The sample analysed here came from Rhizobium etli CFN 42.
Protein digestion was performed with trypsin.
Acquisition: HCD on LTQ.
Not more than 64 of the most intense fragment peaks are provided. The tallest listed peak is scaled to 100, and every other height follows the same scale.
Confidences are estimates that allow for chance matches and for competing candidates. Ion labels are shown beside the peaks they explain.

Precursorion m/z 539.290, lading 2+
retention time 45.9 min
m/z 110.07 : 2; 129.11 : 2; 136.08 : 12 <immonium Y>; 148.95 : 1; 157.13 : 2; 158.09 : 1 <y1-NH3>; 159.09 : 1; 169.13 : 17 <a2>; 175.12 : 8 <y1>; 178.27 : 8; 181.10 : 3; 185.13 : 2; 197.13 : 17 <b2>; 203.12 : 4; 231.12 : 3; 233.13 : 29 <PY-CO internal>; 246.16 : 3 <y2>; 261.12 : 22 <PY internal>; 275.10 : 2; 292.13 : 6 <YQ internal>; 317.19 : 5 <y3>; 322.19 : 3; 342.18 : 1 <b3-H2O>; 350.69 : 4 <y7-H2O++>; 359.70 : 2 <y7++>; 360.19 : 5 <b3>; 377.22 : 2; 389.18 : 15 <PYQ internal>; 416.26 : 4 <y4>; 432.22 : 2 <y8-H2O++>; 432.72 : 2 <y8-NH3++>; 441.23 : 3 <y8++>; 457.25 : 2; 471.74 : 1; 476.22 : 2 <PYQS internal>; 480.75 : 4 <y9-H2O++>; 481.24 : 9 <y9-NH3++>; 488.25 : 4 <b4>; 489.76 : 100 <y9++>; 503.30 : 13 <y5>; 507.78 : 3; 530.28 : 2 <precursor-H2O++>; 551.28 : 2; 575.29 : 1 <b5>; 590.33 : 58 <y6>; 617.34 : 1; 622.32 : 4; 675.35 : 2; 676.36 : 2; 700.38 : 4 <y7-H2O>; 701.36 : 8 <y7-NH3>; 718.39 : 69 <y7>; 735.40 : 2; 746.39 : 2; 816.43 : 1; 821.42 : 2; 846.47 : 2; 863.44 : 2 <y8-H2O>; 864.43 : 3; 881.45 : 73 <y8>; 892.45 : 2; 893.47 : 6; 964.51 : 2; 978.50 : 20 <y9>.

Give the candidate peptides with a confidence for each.
VPYQSSVAAR [99%]

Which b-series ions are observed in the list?
b2, b3, b4 and b5.

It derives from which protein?
DNA polymerase III subunit gamma/tau (dnaX, Q2KDY5), residues 420 to 429.

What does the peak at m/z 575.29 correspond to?
m/z 575.29 is assigned as b5, that is, the first 5 residues (VPYQS), charge 1+.

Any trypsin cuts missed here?
None.